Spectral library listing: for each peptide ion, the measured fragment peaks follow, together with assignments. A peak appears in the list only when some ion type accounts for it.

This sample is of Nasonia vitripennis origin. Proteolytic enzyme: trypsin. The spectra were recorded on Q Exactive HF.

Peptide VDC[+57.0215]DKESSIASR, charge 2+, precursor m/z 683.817
133.043	19	Imm-C(cam)
175.119	45	y1
187.107	6	a2
215.102	16	b2
244.129	10	int DK
262.150	11	y2
276.065	22	int DC[+57.0215]
333.187	20	y3
375.132	15	b3
391.090	11	int DC[+57.0215]D
404.157	4	int C[+57.0215]DK
439.238	12	y8^2+
446.271	5	y4
490.160	16	b4
515.292	33	y5-18
533.302	19	y5
567.758	9	y10-18^2+
568.259	11	y10-17^2+
576.769	100	y10^2+
620.336	61	y6
634.282	78	y11^2+
674.813	24	precursor-18^2+
731.365	4	y7-18
747.298	16	b6
749.379	76	y7
877.472	37	y8
992.498	28	y9
1152.533	18	y10
1267.567	4	y11
Posterior probability: 0.99